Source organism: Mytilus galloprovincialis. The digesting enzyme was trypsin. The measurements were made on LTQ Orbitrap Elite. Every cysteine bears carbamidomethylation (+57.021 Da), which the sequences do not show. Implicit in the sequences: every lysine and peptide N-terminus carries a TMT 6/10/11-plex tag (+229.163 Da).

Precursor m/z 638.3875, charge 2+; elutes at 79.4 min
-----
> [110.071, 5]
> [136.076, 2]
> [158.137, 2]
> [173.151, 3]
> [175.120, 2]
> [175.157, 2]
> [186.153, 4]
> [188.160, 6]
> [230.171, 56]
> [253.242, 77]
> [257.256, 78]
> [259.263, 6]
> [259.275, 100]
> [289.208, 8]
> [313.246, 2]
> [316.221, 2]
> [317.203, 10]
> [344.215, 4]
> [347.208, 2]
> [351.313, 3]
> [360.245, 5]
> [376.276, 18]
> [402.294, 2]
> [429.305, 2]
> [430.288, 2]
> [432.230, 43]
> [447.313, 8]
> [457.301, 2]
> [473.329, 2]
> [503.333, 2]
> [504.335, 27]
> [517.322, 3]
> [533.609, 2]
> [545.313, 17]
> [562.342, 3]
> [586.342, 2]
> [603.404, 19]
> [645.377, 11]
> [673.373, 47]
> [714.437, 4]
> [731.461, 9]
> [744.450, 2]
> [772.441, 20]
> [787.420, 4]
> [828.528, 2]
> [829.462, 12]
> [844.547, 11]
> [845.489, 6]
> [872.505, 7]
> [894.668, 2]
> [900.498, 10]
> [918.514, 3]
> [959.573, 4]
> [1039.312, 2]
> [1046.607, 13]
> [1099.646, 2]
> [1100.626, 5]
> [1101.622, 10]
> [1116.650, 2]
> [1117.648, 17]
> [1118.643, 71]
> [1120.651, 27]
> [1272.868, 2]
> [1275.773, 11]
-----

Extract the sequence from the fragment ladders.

The precursor at m/z 638.3875 with charge 2+ has a neutral mass of 1274.760 Da.

y fragments, read from the C-terminus, starting with one water and one proton (19.018):
y1 376.276: +357.258 = K(+229.16)
y2 447.313: +71.037 = A
y3 504.335: +57.022 = G
y4 603.404: +99.069 = V
y5 731.461: +128.057 = Q
y6 844.547: +113.086 = L/I
y7 959.573: +115.026 = D
From: last y ion; to: whole peptide (MH+); difference: 316.19 = S with the terminal +229.16

For the b series, read from the N-terminus and start from a proton (1.007):
b1 317.203: +316.196 = S with the terminal +229.16
b2 432.230: +115.027 = D
b3 545.313: +113.083 = L/I
b4 673.373: +128.060 = Q
b5 772.441: +99.068 = V
b6 829.462: +57.021 = G
b7 900.498: +71.036 = A
Step from the last b ion to MH+ less water: 357.26 = K(+229.16)

The peptide in the match is SDLQVGAK, at 1274.760 Da by calculation. These steps cannot tell L from I.

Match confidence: 0.99
Peaks accounted for: tag ion at 230.171, a1 at 289.208, b1 at 317.203, y1 at 376.276, y2-H2O at 429.305, y2-NH3 at 430.288, b2 at 432.230, y2 at 447.313, y3 at 504.335, a3 at 517.322, b3 at 545.313, y4 at 603.404, a4 at 645.377, b4 at 673.373, y5-NH3 at 714.437, y5 at 731.461, a5 at 744.450, b5 at 772.441, b6 at 829.462, y6 at 844.547, a7 at 872.505, b7 at 900.498, y7 at 959.573, parent at 1275.773